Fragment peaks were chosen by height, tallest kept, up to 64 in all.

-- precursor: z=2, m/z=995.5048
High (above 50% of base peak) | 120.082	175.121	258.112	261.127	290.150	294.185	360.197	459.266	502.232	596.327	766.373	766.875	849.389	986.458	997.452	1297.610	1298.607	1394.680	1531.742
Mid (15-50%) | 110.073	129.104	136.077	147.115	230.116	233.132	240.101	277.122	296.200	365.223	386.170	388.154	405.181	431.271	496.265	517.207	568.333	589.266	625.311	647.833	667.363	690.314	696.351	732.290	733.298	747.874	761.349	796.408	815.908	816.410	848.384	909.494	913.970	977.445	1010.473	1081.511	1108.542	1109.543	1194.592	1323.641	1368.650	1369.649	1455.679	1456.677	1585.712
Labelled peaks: imm. F 120.08, b3 360.20, y2 294.19, y13 1394.68, y14++ iso1 766.88, y14++ 766.37, y14 1531.74, b5 596.33, b4 459.27, b2 261.13, y12 1323.64, b6 667.36, y3 365.22, y4 496.27, y10 1081.51, b14++ 747.87, int. PVV 296.20, a4 431.27, y1 147.12, y15++ iso1 816.41, y11 1194.59, b7 796.41, y1-H2O 129.10, y9 1010.47, a5 568.33, y15++ 815.91, y17++ 913.97, int. ANEA 386.17, b8 909.49, y5 625.31, a2 233.13, y6 696.35, imm. H 110.07, imm. Y 136.08, b12++ 647.83
Rank 1: YPVVHAELANEAAEMAFK (high, 99%)
Mods: none
Formula: C90H136N22O27S
Calculated monoisotopic mass: 1988.9666 Da
Precursor mass error: +14.3 ppm
Intensity explained: 54%
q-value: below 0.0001
From protein: Valine--tRNA ligase (valS, A0ABP2B5J3)
Position in protein: 723-740
Measured neutral mass: 1988.995 Da
Probable second peptide in the scan: QEFESAGMIFSATSPDDR/2 at m/z 994.45, with y1 175.12, b2 258.11, y2 290.15, b3 405.18, y4 502.23, y5 589.27, y6 690.31, y7 761.35, y8 848.38, y10 1108.54

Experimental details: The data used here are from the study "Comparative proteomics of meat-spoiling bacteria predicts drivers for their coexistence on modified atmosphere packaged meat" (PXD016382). Experimental condition: material: bacterial cells; medium: meat simulation medium; time: exponential growth phase. Proteins were subjected to digestion with trypsin. Instrument: Q Exactive HF-X, HCD.